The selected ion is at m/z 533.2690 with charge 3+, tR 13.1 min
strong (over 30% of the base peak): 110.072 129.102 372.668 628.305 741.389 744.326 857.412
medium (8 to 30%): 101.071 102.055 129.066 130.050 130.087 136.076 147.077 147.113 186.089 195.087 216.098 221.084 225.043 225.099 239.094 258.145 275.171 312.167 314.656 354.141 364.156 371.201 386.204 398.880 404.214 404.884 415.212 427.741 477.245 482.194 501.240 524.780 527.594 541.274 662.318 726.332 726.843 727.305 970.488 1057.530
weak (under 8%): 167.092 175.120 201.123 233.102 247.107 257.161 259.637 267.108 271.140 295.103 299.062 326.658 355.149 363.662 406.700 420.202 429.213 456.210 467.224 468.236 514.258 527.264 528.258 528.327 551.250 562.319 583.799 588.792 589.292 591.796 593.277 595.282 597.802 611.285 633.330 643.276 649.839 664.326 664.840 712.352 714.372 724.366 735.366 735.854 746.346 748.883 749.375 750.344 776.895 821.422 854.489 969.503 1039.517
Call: TNREQDLLSHEQK
Confidence: 99%
Elemental formula: C65H108N22O25; Calculated monoisotopic mass: 1596.7856 Da; Protein match: Semenogelin-1 (SEMG1, P04279); Position in protein: 411-423; Measured neutral mass: 1596.785 Da; Order not fixed by the main ion series: R3-E4
Fragment matches: 744.326 = b6 | 628.305 = y5 | 129.102 = y1-H2O | 110.072 = Imm-H | 857.412 = b7 | 741.389 = y6 | 372.668 = b6^2 | 541.274 = y4 | 147.113 = y1 | 314.656 = y5^2 | 662.318 = b11^2 | 354.141 = int SHE | 225.099 = int SH | 386.204 = y3-H2O | 970.488 = b8 | 527.594 = p-NH3^3 | 130.087 = y1-NH3 | 216.098 = b2 | 275.171 = y2 | 258.145 = y2-NH3 | 101.071 = Imm-Q | 371.201 = y6^2 | 1057.530 = b9 | 727.305 = b6-NH3 | 427.741 = y7^2 | 404.214 = y3 | 501.240 = b4 | 102.055 = Imm-E | 364.156 = b6-NH3^2 | 257.161 = y2-H2O | 201.123 = int LS | 748.883 = y12^2 | 363.662 = b6-H2O^2 | 429.213 = b7^2 | 271.140 = y4^2 | 420.202 = b7-H2O^2 | 467.224 = int LSHE | 527.264 = p-H2O^3 | 1039.517 = b9-H2O | 267.108 = int HE | 724.366 = y6-NH3 | 611.285 = b5-H2O | 969.503 = y8 | 597.802 = b10^2 | 589.292 = b10-H2O^2 isotope | 588.792 = b10-H2O^2

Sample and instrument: The sample analysed here came from Homo sapiens. Recorded for this sample: material: sperm; extract: acid-extracted protamines, gel bands of protamine 1 and 2. enzyme=trypsin. The peptides were measured on Orbitrap Fusion Lumos.